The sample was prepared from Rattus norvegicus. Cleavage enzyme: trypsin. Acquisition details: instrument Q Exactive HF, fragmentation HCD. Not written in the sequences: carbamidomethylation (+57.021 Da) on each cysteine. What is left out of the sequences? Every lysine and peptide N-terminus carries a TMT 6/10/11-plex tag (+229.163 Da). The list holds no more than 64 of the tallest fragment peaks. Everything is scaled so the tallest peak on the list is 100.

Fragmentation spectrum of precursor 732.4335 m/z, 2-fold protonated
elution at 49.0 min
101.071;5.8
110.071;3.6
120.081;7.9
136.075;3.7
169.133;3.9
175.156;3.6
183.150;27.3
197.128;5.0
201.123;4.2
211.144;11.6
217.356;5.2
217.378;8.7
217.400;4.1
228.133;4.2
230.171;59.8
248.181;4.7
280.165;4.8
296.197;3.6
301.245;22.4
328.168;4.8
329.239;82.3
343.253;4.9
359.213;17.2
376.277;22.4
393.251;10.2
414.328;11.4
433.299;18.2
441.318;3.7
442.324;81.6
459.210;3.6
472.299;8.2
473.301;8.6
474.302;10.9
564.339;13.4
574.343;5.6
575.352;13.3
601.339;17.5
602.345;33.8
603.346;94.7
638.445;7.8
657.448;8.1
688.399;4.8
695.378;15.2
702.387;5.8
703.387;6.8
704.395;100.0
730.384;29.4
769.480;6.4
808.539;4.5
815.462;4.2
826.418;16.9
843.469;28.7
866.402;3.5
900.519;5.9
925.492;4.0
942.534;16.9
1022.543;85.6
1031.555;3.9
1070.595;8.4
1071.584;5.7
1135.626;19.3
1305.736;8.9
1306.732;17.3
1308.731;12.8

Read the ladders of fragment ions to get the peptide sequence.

The precursor at m/z 732.4335, charge 2+, has a neutral mass of 1462.852 Da.

In the y series, reading runs from the C-terminus and begins at water plus a proton (19.018):
y1 376.277: +357.259 = K(+229.16)
y2 433.299: +57.022 = G
y3 564.339: +131.040 = M
y4 695.378: +131.039 = M
y5 826.418: +131.040 = M
y6 925.492: +99.074 = V
y7 1022.543: +97.051 = P
y8 1135.626: +113.083 = L/I
Delta (MH+ - last y): 328.23 = V with the terminal +229.16

Here is the b series, read from the N-terminus and starting from a proton (1.007):
b1 329.239: +328.232 = V with the terminal +229.16
b2 442.324: +113.085 = L/I
b4 638.445: +196.121 = a gap (could be P + V, in either order)
b5 769.480: +131.035 = M
b6 900.519: +131.039 = M
The whole peptide (MH+ - H2O) lies 545.33 above the last b ion, matching residues left unassigned

The match is VIPVMMMGK (calculated mass 1462.848 Da). Caveat: nothing in these steps tells L from I.

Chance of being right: 99%
Peak identities:
m/z 376.277: y1
m/z 433.299: y2
m/z 564.339: y3
m/z 695.378: y4
m/z 826.418: y5
m/z 925.492: y6
m/z 1022.543: y7
m/z 1135.626: y8
m/z 329.239: b1
m/z 442.324: b2
m/z 638.445: b4
m/z 769.480: b5
m/z 900.519: b6
m/z 301.245: a1
m/z 414.328: a2
m/z 328.168: PVM internal
m/z 459.210: PVMM internal
m/z 230.171: cleaved tag